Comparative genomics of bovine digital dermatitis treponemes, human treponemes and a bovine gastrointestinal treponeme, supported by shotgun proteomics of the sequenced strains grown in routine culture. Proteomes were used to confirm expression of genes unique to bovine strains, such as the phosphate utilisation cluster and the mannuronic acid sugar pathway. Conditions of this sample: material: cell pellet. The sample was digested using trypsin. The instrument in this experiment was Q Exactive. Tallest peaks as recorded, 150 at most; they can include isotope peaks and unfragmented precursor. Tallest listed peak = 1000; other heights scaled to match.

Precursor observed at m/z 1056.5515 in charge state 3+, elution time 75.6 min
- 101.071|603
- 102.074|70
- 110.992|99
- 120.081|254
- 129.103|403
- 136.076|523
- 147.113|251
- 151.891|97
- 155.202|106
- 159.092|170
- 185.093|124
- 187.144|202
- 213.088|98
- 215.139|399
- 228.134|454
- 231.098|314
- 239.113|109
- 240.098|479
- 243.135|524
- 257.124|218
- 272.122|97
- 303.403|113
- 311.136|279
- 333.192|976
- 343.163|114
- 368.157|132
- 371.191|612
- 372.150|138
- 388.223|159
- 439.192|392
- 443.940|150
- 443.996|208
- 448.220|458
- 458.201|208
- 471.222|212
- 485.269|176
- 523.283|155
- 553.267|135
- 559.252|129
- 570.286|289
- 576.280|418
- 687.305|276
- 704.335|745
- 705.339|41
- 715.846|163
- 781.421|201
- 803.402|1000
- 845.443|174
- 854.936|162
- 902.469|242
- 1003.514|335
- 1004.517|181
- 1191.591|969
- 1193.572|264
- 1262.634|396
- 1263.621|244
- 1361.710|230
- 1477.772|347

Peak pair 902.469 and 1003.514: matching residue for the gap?
The two peaks differ by 101.045; this matches threonine (T), residue mass 101.048.

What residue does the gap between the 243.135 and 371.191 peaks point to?
The peaks are 128.056 apart, matching glutamine (Q) with residue mass 128.059.

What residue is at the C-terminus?
K, that is, lysine.

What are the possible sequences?
LEQQAFYLNKELTEVVASTTVVQQDWK
Estimated confidence: almost certain
Competing matches: none

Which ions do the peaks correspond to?
147.113 y1 +K | 333.192 y2 +W | 448.220 y3 +D | 576.280 y4 +Q | 704.335 y5 +Q | 803.402 y6 +V | 902.469 y7 +V | 1003.514 y8 +T | 1191.591 y10 +ST | 1262.634 y11 +A | 1361.710 y12 +V | 243.135 b2 +LE | 371.191 b3 +Q | 570.286 b5 +QA | 1477.772 b12 | 129.103 y1-H2O | 559.252 y4-NH3 | 687.305 y5-NH3 | 553.267 b5-NH3 | 215.139 a2 | 213.088 int. TE-H2O | 228.134 int. LN | 231.098 int. TE | 257.124 int. QQ | 311.136 int. FY | 372.150 int. QQD | 471.222 int. VQQD | 485.269 int. LNKE | 101.071 imm. Q | 120.081 imm. F | 136.076 imm. Y | 159.092 imm. W | 102.074 imm. Q isotope | 705.339 y5 isotope | 1004.517 y8 isotope

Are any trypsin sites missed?
Count: 1. Location: after K10.

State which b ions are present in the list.
b2, b3, b5 and b12.